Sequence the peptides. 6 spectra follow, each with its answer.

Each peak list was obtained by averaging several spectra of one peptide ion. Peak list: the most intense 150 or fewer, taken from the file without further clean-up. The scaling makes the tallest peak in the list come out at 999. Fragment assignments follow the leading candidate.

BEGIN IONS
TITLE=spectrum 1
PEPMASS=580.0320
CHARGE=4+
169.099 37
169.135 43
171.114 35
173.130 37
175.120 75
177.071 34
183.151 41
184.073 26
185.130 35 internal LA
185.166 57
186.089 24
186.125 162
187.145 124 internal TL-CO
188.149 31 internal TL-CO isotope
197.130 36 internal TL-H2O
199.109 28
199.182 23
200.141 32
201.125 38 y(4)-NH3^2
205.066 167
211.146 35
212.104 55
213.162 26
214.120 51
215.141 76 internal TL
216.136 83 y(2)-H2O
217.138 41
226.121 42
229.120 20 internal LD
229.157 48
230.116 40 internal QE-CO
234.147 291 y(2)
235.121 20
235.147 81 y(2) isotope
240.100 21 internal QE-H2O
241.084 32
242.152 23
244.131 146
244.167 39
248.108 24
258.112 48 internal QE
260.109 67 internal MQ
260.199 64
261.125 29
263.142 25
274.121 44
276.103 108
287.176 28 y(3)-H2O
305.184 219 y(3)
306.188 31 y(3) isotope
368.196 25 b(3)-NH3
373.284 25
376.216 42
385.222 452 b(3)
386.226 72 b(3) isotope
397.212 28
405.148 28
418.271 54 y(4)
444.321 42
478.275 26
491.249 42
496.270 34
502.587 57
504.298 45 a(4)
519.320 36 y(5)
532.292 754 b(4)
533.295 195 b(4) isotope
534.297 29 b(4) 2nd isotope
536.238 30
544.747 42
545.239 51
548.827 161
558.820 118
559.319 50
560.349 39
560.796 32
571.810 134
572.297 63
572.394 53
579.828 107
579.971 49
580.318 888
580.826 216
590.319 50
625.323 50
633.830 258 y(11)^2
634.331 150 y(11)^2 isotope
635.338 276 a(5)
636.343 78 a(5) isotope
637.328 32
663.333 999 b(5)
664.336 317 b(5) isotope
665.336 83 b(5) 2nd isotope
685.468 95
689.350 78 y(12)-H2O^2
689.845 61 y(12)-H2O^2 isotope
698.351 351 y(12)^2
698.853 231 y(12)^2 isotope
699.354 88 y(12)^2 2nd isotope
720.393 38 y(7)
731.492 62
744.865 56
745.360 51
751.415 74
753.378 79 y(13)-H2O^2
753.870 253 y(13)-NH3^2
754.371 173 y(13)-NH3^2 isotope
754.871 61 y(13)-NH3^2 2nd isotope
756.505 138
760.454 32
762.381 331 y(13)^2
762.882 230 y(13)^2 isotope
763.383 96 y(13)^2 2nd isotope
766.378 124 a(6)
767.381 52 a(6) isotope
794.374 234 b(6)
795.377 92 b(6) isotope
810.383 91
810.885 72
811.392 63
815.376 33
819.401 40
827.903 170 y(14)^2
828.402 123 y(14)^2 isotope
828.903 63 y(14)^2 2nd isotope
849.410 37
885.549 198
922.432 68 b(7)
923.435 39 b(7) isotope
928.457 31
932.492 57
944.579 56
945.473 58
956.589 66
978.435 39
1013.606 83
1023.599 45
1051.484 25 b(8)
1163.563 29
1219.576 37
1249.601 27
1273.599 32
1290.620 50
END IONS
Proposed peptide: RLDFMMQEFNRESNTLASK
Confidence: 0.99
Molecular formula: C98H157N29O32S2 | Backbone bonds with an ion: 11 of 18 | Residues whose order the peaks leave open: R1-D3, F9-E12, S13-N14, S18-K19

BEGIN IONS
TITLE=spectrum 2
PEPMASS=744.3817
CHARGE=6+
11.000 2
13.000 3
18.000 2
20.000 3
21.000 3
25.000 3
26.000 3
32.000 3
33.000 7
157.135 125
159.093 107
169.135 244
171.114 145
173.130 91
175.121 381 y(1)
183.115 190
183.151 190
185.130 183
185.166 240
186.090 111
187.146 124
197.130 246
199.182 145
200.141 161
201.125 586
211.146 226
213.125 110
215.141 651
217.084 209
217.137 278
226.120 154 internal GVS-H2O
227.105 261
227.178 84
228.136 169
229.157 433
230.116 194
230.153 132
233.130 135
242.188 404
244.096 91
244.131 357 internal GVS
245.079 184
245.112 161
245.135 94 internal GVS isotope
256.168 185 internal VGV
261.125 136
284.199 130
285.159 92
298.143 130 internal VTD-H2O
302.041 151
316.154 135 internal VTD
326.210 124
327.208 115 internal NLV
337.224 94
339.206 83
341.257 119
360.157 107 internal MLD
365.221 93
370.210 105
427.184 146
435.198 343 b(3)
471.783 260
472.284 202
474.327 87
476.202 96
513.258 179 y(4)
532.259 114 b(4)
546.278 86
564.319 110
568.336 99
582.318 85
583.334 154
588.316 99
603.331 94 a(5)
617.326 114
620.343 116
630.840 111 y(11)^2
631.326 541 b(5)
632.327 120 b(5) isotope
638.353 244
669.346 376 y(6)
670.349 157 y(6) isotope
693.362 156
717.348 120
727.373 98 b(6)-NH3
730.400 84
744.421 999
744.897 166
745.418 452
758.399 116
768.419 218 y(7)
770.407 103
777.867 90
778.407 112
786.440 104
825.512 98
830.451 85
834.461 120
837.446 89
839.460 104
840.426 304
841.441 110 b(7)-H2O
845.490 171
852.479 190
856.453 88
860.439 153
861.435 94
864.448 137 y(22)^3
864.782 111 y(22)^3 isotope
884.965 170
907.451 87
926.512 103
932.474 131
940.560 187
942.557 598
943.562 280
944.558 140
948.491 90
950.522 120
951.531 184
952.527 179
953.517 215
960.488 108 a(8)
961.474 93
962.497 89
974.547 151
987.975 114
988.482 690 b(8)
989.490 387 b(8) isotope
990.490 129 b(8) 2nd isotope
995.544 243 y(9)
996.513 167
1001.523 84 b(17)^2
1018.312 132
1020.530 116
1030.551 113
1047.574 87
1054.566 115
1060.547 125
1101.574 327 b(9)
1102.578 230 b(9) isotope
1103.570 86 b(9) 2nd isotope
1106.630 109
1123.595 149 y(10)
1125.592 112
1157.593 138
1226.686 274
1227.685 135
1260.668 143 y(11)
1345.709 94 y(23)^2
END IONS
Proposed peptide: RYDPVIDELLEVTDLVMLDLKQMNDEIHQNLVGVSNHR
Confidence: 0.90
Molecular formula: C193H314N54O63S2 | Backbone bonds with an ion: 15 of 37 | Residues whose order the peaks leave open: R1-D3, I6-E8, L10-L15, L18-I27, N30-L31, G33-V34, S35-H37

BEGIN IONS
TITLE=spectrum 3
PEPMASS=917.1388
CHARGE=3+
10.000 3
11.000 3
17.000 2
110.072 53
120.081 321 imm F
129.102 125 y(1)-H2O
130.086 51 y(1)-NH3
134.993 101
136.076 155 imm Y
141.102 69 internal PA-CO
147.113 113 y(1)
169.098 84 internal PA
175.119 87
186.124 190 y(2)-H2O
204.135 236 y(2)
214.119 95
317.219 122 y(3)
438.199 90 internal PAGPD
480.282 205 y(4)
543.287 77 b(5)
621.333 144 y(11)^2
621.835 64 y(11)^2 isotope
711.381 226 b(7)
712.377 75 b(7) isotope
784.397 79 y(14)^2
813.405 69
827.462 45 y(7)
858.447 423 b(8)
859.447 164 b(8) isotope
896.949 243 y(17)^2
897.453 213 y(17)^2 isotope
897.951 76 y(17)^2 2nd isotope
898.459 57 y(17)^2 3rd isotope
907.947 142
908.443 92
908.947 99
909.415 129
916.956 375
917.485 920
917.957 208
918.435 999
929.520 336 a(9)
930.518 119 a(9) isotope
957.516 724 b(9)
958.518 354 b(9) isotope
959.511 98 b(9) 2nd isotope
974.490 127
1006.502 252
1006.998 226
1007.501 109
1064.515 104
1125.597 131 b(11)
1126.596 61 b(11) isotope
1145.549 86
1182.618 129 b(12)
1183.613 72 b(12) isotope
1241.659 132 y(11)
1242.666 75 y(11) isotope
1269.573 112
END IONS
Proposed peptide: RGESLPAFVPAGPDNPM[Oxidation]GLYAIYIGK
Confidence: 0.90
Molecular formula: C126H193N31O36S | Backbone bonds with an ion: 12 of 25 | Residues whose order the peaks leave open: R1-L5, P6-A7, P10-A11, P13-N15, P16-L19, Y20-I22

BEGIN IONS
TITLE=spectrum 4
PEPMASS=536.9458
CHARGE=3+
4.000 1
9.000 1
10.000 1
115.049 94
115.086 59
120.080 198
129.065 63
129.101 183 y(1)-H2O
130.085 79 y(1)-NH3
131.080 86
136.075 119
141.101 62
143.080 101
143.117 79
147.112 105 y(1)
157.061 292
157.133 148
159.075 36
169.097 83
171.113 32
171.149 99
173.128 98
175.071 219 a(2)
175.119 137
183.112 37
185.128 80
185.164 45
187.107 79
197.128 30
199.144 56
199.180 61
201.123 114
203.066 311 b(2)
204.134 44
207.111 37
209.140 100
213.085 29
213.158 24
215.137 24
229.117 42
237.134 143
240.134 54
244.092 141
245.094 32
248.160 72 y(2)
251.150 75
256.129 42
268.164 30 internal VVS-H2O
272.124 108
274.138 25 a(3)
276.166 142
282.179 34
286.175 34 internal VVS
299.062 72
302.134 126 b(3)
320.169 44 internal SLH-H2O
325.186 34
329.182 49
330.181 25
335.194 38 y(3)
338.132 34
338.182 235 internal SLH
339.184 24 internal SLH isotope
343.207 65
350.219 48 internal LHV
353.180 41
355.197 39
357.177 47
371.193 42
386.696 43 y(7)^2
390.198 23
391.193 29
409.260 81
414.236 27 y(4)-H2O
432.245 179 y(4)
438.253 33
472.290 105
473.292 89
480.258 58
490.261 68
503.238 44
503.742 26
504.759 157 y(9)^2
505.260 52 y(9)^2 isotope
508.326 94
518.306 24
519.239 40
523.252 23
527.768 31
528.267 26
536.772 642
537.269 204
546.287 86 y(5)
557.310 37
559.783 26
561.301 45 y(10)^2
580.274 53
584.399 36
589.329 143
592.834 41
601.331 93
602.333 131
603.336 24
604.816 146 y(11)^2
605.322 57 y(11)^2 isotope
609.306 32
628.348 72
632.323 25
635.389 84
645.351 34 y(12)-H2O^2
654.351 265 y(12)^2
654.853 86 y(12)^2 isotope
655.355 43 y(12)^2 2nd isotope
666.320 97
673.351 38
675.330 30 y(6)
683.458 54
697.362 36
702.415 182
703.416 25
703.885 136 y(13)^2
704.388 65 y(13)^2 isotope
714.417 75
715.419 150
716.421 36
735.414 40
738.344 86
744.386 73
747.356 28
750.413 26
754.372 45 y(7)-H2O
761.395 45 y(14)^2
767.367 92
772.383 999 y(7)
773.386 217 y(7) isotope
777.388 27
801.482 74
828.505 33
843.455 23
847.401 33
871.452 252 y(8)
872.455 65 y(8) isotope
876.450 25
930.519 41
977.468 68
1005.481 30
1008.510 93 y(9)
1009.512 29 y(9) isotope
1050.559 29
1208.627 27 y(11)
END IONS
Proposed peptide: SDVVSLHVPENPSTK
Confidence: 0.99
Molecular formula: C69H113N19O25 | Backbone bonds with an ion: 14 of 14 | Residues whose order the peaks leave open: none

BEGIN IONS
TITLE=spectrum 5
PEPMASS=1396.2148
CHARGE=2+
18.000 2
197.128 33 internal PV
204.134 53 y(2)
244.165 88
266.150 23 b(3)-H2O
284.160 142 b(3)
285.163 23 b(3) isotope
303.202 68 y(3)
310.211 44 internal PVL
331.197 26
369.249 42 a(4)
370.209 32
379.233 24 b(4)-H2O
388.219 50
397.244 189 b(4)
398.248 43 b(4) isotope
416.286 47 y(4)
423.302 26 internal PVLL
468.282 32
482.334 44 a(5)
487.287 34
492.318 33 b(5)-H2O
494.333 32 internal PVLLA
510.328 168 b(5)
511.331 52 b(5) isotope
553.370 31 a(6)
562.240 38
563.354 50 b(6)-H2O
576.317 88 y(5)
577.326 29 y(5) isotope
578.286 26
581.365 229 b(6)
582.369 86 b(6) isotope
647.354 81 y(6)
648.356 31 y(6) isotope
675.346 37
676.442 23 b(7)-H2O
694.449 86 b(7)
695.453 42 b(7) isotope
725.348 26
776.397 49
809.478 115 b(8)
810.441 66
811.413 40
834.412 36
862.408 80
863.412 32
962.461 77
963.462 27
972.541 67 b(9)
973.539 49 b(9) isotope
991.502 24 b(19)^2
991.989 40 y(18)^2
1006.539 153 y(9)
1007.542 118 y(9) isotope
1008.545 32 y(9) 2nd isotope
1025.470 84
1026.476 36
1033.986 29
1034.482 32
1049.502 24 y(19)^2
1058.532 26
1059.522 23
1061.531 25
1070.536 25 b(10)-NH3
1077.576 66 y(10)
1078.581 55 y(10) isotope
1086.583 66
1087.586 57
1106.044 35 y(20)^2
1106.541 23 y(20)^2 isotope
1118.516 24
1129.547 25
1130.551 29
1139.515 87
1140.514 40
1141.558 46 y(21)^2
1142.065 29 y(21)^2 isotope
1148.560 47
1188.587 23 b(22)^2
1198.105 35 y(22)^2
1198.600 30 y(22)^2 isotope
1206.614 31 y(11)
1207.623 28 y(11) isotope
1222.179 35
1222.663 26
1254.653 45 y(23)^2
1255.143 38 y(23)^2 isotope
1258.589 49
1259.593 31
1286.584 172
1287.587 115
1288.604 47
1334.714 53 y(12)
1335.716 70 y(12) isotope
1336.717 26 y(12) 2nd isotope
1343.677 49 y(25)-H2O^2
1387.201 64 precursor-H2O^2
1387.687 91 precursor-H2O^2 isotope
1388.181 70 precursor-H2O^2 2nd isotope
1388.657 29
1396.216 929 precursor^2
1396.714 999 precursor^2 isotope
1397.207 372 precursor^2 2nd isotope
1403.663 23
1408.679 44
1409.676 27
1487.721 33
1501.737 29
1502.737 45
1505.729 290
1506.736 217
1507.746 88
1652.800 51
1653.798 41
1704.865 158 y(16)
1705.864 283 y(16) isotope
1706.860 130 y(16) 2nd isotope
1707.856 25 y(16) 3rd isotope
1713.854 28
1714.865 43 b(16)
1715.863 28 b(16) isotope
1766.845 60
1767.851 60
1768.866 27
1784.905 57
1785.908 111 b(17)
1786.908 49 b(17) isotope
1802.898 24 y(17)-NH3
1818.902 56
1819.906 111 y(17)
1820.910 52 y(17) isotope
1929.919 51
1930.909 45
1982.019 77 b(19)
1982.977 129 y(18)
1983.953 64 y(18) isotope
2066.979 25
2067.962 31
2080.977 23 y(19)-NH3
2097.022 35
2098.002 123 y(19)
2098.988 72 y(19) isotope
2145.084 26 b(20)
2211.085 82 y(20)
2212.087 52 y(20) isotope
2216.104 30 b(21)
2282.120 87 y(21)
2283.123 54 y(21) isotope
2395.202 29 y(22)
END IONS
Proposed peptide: SPVLLALDYN[Deamidated]PTGDKEAPVYAC[Carbamidomethyl]LVGK
Confidence: 0.99
Molecular formula: C126H199N29O40S | Backbone bonds with an ion: 18 of 25 | Residues whose order the peaks leave open: S1-V3, P11-D14, P18-V19, G25-K26

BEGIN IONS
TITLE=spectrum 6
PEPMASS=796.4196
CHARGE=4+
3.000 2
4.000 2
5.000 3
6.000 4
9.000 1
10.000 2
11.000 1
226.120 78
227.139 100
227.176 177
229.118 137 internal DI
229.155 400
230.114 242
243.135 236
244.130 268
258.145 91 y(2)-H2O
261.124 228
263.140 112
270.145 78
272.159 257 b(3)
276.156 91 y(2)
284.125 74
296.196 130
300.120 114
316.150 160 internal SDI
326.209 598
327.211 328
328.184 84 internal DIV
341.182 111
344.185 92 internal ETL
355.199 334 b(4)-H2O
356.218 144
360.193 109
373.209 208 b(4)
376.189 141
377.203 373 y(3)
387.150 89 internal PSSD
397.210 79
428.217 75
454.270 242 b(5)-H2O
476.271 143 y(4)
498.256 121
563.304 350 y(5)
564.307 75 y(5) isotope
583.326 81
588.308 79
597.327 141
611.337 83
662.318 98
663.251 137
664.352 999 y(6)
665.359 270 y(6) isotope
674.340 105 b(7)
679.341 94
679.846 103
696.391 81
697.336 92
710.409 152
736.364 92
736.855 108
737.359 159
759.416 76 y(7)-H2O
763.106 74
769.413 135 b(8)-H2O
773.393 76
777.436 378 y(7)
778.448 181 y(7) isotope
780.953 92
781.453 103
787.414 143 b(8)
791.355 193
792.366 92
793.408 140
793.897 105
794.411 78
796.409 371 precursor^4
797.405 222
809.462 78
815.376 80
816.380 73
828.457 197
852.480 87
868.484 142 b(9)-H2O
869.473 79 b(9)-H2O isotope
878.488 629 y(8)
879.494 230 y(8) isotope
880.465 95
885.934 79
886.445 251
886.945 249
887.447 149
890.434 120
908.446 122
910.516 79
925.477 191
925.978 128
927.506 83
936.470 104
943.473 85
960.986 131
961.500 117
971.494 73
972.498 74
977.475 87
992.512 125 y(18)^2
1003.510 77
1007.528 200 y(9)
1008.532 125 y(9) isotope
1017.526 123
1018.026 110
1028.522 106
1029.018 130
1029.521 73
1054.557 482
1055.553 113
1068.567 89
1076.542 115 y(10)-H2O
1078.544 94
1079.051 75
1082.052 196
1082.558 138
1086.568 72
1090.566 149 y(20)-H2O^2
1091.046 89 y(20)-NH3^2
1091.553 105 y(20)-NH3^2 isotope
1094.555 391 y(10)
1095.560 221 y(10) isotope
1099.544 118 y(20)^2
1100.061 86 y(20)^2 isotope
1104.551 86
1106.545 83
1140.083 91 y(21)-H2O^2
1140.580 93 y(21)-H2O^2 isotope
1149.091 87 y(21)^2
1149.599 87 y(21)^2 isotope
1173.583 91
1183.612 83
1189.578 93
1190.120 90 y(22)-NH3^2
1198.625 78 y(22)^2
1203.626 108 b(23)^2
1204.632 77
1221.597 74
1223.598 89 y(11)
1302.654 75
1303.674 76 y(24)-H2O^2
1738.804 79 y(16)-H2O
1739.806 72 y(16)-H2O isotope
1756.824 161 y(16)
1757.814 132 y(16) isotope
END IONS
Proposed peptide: SALTVSDIVVTLVKPSSDFESETLTSVTEK
Confidence: 0.99
Molecular formula: C139H232N32O52 | Backbone bonds with an ion: 18 of 29 | Residues whose order the peaks leave open: S1-L3, V5-D7, T11-L12, V13-K14, P15-F19, E29-K30

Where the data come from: Species sampled: Escherichia coli. Fragmentation type: HCD.